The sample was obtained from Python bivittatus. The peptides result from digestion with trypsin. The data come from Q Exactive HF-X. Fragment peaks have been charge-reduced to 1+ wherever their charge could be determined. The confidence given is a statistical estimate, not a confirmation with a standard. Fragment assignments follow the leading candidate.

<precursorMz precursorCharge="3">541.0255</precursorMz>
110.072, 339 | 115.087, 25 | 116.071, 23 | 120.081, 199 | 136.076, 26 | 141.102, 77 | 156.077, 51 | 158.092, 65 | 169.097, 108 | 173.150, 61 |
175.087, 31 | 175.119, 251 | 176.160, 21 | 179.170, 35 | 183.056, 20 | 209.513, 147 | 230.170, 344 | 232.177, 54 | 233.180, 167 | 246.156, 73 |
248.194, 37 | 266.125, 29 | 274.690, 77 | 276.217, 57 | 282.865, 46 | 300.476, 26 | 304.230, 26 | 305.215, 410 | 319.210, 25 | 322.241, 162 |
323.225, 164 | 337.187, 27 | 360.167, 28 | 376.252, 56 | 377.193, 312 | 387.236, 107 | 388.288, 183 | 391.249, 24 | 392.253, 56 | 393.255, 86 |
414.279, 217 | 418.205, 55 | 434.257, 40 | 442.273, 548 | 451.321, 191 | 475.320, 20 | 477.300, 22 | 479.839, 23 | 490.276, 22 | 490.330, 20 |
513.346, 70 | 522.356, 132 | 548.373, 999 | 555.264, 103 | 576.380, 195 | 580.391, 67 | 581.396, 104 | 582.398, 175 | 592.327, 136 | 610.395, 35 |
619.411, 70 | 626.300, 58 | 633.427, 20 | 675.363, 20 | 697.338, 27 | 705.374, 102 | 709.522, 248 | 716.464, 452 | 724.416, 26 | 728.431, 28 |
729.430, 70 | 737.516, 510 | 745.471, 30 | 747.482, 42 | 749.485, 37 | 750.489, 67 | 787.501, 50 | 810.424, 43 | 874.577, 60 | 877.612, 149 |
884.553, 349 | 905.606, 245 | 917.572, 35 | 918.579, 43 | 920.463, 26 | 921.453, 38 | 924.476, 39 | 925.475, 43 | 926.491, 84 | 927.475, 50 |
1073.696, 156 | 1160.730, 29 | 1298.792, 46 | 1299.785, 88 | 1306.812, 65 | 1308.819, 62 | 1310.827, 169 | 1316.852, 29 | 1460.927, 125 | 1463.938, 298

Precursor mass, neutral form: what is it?
1620.055 Da; that is (m/z − 1.00728) times 3.

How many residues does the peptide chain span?
It contains 7 residues.

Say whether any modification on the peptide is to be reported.
Yes. The peptide carries the following: a TMTpro tag on the N-terminus, a TMTpro tag on K1 and a TMTpro tag on K7.

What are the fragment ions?
y1 (451.321), y2 (548.373), y2++ (274.690), y3 (619.411), y4 (716.464), y5 (787.501), y6 (884.553), b1 (737.516), b3 (905.606), b5 (1073.696), a1 (709.522), a3 (877.612), internal-PAPA (337.187), tag ion (305.215)

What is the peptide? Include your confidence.
(+304.21)-K(+304.21)PAPAPK(+304.21) (99%)

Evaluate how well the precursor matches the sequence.
The deviation from the calculated m/z of 541.0254 is +0.1 ppm.